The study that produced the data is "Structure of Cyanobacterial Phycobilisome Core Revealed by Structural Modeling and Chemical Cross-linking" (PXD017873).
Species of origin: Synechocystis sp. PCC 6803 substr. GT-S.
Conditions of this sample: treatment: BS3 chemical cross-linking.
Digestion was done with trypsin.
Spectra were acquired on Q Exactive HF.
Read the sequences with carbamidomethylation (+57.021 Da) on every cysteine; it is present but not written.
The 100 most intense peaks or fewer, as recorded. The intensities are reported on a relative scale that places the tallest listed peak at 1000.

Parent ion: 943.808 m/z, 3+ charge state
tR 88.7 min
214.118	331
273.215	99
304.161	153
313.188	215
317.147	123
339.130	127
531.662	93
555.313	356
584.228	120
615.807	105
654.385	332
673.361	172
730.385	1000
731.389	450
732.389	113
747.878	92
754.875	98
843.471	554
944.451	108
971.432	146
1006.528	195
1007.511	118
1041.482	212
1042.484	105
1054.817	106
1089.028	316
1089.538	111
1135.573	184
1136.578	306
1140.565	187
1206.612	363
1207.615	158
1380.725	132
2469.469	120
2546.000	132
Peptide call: VNVIEVPNADADAALMAEYIGQQLER
Confidence in the match: probable, 90%
Monoisotopic mass: 2828.4015 Da
Explained intensity: 62%
Backbone bonds with an ion: 11 of 25
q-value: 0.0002
Source protein: Small ribosomal subunit protein uS3 (rpsC, P73314)
Residues: 103-128
Neutral mass: 2828.402 Da
Fragment ions:
y(6)	730.385
y(7)	843.471
y(6) 13C	731.389
y(10)	1206.612
b(5)	555.313
b(6)	654.385
b(2)	214.118
b(3)	313.188
y(8)	1006.528
y(9)	1135.573
y(5)	673.361
y(10) 13C	1207.615
y(2)	304.161
PNADAD internal	584.228
y(6) 13C2	732.389